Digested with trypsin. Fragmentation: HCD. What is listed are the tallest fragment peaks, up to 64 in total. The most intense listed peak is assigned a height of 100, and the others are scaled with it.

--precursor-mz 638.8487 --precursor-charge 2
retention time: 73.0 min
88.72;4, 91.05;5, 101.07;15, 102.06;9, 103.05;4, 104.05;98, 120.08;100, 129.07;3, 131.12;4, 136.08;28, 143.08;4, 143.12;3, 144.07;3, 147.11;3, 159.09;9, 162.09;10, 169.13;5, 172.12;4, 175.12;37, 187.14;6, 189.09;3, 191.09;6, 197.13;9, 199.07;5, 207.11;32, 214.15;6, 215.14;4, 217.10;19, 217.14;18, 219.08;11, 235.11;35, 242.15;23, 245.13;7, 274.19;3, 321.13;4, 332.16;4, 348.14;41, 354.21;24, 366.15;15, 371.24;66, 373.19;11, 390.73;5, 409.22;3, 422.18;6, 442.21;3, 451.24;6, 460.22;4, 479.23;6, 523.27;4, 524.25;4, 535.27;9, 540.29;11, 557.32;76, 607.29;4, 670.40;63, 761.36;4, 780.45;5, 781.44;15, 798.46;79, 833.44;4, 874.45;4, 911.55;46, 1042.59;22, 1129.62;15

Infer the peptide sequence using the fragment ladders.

For precursor m/z 638.8487 and charge 2+: neutral mass 1275.683 Da.

y series, C-terminal end first, starting from the mass of water plus a proton (19.018):
y1 175.12: +156.10 = R
y2 274.19: +99.07 = V
y3 371.24: +97.05 = P
y4 557.32: +186.08 = W
y5 670.40: +113.08 = L/I
y6 798.46: +128.06 = Q
y7 911.55: +113.09 = L/I
y8 1042.59: +131.04 = M
y9 1129.62: +87.03 = S
Gap between the last y ion and the whole peptide (MH+): 147.07 = F

For the b series, read from the N-terminus and start from a proton (1.007):
b2 235.11: +234.10 = a gap that may be A + Y, or F + S, or H + P (this step gives no order)
b3 366.15: +131.04 = M
b4 479.23: +113.08 = L/I
b5 607.29: +128.06 = Q

FSMLQIWPVR is the matched peptide, and its calculated mass is 1275.680 Da. Telling L from I takes more than these masses.

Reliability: 0.99
Peaks accounted for: y(1) 175.12 | y(2) 274.19 | y(3) 371.24 | y(4) 557.32 | y(5) 670.40 | y(6) 798.46 | y(7) 911.55 | y(8) 1042.59 | y(9) 1129.62 | b(2) 235.11 | b(3) 366.15 | b(4) 479.23 | b(5) 607.29 | y(3)-NH3 354.21 | y(4)-NH3 540.29 | y(6)-NH3 781.44 | b(2)-H2O 217.10 | b(3)-H2O 348.14 | a(2) 207.11 | a(4) 451.24 | int(PV-CO) 169.13 | int(SM-CO) 191.09 | int(PV) 197.13 | int(LQ-CO) 214.15 | int(ML-CO) 217.14 | int(SM) 219.08 | int(LQ) 242.15 | int(ML) 245.13 | int(SML) 332.16 | int(MLQ) 373.19 | int(SMLQ) 460.22 | immonium Q 101.07 | immonium M 104.05 | immonium F 120.08 | immonium W 159.09